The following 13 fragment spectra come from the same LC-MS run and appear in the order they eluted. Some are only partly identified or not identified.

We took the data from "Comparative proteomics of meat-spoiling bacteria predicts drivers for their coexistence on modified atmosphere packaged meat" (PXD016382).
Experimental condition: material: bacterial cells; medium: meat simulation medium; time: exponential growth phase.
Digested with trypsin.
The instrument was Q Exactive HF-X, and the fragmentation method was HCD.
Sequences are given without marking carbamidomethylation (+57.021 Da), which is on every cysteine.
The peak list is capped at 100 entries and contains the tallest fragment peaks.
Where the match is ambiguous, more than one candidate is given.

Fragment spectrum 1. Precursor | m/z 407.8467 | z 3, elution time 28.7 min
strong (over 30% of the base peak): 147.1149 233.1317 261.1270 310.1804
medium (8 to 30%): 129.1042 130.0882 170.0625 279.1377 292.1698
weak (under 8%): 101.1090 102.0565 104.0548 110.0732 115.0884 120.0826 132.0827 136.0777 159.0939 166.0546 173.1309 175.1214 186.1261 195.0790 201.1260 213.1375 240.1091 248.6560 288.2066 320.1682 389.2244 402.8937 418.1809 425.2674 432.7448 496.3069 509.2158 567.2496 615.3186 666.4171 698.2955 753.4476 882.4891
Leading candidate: WEAHMGKDTM[+15.9949]
Posterior probability: 50%
Runners-up: WEAHM[+15.9949]GKDTM [10%]; another sequence or form [40%]
Interpreted peaks under the best match: Imm-E = 102.0565, Imm-M = 104.0548, Imm-H = 110.0732, Imm-W = 159.0939, y1 = 166.0546, y7²⁺ = 418.1809, y9-H2O²⁺ = 509.2158, y5 = 567.2496, y6 = 698.2955

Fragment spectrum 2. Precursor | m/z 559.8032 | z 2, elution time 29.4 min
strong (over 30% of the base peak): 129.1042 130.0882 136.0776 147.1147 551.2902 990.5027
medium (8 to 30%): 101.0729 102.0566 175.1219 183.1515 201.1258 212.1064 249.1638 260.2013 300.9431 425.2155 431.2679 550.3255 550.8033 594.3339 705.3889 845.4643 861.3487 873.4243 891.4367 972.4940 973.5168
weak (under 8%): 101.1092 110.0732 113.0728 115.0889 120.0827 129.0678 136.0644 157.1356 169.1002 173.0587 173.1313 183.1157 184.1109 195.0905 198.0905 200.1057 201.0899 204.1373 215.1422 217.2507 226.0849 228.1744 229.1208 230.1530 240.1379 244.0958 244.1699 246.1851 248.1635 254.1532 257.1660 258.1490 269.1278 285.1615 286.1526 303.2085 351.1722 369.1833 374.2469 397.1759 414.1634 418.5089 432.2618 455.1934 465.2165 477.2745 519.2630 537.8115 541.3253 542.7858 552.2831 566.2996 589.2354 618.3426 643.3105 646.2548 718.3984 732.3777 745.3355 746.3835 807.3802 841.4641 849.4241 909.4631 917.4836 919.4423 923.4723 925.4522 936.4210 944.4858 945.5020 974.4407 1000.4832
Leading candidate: unknown

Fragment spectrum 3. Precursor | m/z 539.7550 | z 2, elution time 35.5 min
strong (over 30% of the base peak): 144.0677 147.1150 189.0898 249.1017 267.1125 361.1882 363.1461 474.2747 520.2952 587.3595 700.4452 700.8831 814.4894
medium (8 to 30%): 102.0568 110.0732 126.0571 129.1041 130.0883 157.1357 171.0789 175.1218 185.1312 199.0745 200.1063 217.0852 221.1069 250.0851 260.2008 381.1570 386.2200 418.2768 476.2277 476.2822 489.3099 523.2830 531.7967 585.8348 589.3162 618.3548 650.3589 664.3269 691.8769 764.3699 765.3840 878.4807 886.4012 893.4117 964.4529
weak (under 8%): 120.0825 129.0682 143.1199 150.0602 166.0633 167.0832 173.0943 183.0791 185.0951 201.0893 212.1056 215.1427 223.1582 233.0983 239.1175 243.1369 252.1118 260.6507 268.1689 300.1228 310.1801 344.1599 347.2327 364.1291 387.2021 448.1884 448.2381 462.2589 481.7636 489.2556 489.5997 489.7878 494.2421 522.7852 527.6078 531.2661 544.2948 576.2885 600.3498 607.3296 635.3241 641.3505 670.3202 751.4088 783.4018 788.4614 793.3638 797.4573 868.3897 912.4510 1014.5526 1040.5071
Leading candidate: NHYDSDSIK
Posterior probability: 85%
Runners-up: another sequence or form [15%]
Interpreted peaks: Imm-H = 110.0732, y1-H2O = 129.1041, y1-NH3 = 130.0883, y1 = 147.1150, b2 = 252.1118, y2 = 260.2008, b5-H2O²⁺ = 300.1228, y3 = 347.2327, y4 = 462.2589, y6 = 664.3269, y8 = 964.4529
Looks chimeric with: LAEEDPTFR (2+), giving y1 = 175.1218, b2 = 185.1312, y4 = 520.2952, y5 = 635.3241, y6 = 764.3699, y7 = 893.4117

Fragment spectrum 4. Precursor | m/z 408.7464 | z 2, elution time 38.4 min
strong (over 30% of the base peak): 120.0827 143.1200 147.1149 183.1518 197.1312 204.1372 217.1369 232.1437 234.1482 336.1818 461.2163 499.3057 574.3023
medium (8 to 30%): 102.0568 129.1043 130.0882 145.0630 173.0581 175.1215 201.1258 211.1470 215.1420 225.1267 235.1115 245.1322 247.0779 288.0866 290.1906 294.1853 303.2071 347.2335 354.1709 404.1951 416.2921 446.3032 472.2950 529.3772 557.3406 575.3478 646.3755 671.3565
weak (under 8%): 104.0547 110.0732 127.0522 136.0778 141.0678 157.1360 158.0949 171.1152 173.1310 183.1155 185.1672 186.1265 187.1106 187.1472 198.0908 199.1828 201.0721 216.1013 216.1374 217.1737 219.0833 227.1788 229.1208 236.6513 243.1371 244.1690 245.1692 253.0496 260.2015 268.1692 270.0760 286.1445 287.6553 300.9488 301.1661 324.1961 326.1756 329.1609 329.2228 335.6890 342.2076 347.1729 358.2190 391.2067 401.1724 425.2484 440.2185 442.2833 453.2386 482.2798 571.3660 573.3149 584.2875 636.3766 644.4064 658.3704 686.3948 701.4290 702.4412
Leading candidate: no confident match

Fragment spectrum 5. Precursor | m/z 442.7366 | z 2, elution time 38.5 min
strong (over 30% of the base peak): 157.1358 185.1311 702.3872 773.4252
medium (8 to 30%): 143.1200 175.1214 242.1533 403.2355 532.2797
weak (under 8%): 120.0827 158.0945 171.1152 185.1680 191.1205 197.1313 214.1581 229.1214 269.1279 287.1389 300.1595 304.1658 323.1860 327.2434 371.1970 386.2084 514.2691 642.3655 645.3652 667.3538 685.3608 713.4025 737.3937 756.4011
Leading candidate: unidentified

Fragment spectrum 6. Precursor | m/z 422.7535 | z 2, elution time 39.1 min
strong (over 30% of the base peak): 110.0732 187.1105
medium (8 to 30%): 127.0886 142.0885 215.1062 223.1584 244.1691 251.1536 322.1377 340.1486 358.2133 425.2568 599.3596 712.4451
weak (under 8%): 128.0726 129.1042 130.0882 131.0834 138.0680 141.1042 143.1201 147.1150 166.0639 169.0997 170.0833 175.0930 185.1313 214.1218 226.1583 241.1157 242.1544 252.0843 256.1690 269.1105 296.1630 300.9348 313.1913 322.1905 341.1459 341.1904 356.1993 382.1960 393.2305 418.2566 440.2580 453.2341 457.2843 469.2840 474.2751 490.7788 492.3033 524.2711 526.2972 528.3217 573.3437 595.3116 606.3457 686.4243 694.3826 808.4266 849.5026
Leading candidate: SALVEGLR
Posterior probability: 45%
Runners-up: MAIQRPK isolated at M+1 [5%]; another sequence or form [50%]
Interpreted peaks under the best match: a2 = 131.0834, a3 = 244.1691, y4 = 474.2751, y5 = 573.3437, y6 = 686.4243

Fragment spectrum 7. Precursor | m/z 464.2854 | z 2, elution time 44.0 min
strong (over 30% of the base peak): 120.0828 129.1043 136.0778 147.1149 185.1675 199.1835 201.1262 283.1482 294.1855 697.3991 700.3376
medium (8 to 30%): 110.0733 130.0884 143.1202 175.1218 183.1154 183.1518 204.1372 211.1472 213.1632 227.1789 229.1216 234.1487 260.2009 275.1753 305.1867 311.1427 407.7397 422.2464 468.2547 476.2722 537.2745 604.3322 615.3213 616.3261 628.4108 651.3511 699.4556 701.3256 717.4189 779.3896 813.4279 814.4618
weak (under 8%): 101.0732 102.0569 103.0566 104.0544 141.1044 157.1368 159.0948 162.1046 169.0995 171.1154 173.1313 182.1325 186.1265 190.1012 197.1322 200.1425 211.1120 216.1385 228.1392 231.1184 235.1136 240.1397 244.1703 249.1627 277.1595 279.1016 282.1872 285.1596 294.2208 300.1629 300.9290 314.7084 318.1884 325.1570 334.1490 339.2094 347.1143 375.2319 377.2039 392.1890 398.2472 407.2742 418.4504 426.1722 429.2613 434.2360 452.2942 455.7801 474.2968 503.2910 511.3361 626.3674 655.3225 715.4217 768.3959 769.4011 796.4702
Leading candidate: LPLQVMAR
Posterior probability: 85%
Runners-up: another sequence or form [15%]
Interpreted peaks: Imm-Q = 101.0732, Imm-M = 104.0544, y1 = 175.1218, a2 = 183.1518, b2 = 211.1472, y3 = 377.2039, y7²⁺ = 407.7397, b4 = 452.2942, y4 = 476.2722, y5 = 604.3322, y6 = 717.4189

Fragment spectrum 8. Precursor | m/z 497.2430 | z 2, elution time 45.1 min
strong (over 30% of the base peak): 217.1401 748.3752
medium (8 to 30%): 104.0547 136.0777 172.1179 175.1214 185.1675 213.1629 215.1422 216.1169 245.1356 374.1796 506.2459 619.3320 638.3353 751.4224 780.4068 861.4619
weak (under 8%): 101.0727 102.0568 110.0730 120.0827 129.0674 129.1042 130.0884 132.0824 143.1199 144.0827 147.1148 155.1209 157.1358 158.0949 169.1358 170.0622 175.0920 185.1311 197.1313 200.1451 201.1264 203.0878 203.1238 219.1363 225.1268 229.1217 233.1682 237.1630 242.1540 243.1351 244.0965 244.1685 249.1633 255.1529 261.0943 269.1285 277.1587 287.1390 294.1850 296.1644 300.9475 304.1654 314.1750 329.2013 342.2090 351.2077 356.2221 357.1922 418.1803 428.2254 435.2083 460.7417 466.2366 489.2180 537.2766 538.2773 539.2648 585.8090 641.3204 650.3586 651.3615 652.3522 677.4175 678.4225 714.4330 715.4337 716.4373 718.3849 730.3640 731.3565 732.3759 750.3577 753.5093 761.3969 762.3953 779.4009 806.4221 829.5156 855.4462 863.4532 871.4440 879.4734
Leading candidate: no confident match

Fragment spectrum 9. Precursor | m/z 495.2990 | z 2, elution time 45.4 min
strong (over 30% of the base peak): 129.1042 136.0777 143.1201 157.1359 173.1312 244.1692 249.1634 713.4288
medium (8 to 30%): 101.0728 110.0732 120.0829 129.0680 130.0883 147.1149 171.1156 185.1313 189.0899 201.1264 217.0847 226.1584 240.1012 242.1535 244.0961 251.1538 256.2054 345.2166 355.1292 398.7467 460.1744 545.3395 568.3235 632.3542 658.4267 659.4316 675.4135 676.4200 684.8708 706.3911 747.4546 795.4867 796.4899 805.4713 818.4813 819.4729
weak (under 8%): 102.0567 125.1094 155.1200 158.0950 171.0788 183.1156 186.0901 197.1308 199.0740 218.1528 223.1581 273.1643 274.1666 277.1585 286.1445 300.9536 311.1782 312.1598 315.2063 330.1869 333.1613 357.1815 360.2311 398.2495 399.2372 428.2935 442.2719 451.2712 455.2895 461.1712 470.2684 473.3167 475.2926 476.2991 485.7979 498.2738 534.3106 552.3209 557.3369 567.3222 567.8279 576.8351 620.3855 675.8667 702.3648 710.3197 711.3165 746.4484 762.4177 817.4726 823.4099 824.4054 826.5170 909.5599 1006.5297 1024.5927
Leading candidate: YLGVELAPK
Posterior probability: 90%
Interpreted peaks: Imm-E = 102.0567, y1-H2O = 129.1042, y1-NH3 = 130.0883, Imm-Y = 136.0777, y1 = 147.1149, y2-H2O = 226.1584, y2 = 244.1692, a2 = 249.1634, b2 = 277.1585, internal GVE = 286.1445, y3 = 315.2063, y4 = 428.2935, y5 = 557.3369, y7 = 713.4288, y8 = 826.5170
Looks chimeric with: LSEQDIHISLTPK (3+), giving b2 = 201.1264, y3 = 345.2166, y5 = 545.3395, y6 = 658.4267, y7 = 795.4867, b7 = 823.4099

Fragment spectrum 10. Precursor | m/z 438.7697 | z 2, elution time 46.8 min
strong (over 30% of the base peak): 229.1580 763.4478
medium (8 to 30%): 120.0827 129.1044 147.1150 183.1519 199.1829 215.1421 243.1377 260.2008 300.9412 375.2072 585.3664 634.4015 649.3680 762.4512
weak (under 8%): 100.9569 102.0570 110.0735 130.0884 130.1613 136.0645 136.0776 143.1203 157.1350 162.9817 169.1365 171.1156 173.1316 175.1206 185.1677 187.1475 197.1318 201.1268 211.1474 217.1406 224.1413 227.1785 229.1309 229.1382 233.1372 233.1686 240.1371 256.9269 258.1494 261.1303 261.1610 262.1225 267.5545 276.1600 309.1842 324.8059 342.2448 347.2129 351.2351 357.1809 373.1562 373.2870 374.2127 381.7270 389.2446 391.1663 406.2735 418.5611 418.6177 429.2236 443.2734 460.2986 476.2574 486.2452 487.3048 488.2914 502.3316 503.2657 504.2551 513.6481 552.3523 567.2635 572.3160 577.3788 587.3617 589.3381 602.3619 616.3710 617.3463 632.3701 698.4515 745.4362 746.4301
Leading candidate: IEGGFLIK
Posterior probability: 95%
Interpreted peaks: Imm-E = 102.0570, Imm-F = 120.0827, y1-H2O = 129.1044, y1-NH3 = 130.0884, y1 = 147.1150, a2 = 215.1421, b2 = 243.1377, y2 = 260.2008, internal GGF = 262.1225, b4 = 357.1809, y3 = 373.2870, internal GGFL = 375.2072, internal EGGF = 391.1663, a5 = 476.2574, b5-H2O = 486.2452, b5 = 504.2551, y5 = 577.3788, y6 = 634.4015, y7-H2O = 745.4362, y7 = 763.4478

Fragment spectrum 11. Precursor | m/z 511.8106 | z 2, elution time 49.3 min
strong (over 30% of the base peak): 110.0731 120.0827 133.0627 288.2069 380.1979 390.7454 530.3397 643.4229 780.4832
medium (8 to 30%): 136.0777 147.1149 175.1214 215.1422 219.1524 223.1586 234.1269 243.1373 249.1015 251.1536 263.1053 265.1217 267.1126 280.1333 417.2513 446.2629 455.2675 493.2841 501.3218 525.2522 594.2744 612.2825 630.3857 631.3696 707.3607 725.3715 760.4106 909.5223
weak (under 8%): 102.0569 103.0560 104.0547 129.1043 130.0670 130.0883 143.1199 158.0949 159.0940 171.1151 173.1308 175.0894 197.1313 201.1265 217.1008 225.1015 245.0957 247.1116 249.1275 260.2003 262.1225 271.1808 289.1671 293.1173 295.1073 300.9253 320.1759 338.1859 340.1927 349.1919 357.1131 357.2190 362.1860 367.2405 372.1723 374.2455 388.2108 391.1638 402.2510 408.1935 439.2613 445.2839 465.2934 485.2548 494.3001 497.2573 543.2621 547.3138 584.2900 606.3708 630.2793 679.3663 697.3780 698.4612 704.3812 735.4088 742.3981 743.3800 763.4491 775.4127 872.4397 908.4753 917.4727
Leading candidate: not identified

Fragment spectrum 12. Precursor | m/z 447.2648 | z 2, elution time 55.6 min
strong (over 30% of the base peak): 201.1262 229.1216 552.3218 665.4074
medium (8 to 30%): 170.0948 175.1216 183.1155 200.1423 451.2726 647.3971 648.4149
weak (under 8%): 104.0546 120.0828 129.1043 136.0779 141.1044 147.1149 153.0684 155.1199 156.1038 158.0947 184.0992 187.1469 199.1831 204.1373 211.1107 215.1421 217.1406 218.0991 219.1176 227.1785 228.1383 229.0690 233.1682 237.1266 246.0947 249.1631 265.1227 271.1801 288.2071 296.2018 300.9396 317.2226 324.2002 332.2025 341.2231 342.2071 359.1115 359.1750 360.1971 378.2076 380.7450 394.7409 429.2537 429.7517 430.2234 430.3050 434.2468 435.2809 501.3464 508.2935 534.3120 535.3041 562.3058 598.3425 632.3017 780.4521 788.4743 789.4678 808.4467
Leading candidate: DLLPNPPK
Posterior probability: 65%
Runners-up: another sequence or form [35%]
Interpreted peaks: y1-H2O = 129.1043, y1 = 147.1149, internal LL-CO = 199.1831, a2 = 201.1262, b2-H2O = 211.1107, internal LL = 227.1785, y4²⁺ = 228.1383, b2 = 229.1216, b3-H2O = 324.2002, y3 = 341.2231, b3 = 342.2071, y5 = 552.3218, y6 = 665.4074

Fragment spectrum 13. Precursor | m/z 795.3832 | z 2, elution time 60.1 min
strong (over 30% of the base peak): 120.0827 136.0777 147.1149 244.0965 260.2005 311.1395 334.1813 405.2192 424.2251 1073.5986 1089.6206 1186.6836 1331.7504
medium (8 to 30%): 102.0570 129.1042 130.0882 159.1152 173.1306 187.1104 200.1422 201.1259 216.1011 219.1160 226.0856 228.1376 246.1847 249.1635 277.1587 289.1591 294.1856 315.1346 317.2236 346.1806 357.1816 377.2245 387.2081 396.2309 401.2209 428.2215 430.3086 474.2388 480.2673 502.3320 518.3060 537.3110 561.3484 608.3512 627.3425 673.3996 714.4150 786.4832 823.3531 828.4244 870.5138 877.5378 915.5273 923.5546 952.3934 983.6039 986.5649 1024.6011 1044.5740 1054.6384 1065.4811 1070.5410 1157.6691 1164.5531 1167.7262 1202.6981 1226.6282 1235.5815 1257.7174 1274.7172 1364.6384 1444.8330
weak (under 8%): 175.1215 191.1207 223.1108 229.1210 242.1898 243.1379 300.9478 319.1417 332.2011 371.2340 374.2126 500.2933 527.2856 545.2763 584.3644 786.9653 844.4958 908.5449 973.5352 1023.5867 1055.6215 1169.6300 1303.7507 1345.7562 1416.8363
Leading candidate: not identified